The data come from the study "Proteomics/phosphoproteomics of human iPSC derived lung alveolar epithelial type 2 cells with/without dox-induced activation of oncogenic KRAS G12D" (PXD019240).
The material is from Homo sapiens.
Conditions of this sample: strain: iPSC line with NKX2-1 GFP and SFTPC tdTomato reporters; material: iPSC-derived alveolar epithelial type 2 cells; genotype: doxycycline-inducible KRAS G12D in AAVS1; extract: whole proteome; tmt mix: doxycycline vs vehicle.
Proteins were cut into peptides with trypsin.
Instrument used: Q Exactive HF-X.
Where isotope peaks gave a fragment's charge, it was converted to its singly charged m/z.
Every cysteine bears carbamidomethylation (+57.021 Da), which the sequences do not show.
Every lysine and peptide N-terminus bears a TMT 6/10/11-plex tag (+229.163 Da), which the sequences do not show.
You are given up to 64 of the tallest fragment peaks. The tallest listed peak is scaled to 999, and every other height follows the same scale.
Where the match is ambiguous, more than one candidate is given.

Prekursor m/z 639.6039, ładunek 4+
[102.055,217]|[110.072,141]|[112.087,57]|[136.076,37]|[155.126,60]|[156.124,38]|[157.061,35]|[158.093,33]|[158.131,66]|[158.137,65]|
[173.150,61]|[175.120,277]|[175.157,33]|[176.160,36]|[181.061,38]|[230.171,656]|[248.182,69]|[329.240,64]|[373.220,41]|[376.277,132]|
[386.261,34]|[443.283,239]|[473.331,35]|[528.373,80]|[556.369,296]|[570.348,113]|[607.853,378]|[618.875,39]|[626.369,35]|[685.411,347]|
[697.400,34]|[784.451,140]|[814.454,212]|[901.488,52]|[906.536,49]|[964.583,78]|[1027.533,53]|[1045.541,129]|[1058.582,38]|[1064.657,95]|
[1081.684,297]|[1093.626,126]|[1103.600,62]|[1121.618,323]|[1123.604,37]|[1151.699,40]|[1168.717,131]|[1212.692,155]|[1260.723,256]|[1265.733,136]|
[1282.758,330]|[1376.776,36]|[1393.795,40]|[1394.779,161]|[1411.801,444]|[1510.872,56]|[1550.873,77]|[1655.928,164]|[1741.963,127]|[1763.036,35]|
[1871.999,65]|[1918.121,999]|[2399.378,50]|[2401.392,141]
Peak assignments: 102.055 [E immonium] | 112.087 [R-NH3 immonium] | 158.093 [y1-NH3] | 175.120 [y1] | 230.171 [whole tag] | 329.240 [b1] | 443.283 [b2] | 528.373 [a3] | 556.369 [b3] | 685.411 [b4] | 697.400 [y11-H2O^2+] | 784.451 [y13^2+] | 814.454 [b5] | 901.488 [b6] | 1027.533 [b8-H2O] | 1045.541 [b8] | 1064.657 [y8-NH3] | 1081.684 [y8] | 1151.699 [y9-NH3] | 1168.717 [y9] | 1265.733 [y10-NH3] | 1282.758 [y10] | 1393.795 [y11-H2O] | 1394.779 [y11-NH3] | 1411.801 [y11] | 1510.872 [y12] | 1550.873 [y13-NH3] | 1741.963 [y15]
Likeliest peptide: VNLEESSGVENSPAGARPKR (99%)
PTMs: only the fixed ones | Chemical formula: C102[13C]8H185N31[15N]2O36 | Calculated monoisotopic mass: 2554.3869 Da | Precursor error: -0.2 ppm | Intensity explained: 54% | Backbone bonds with an ion: 13 of 19 | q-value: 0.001 | Observed mass: 2554.386 Da | Order not shown by the fragments: P13-K19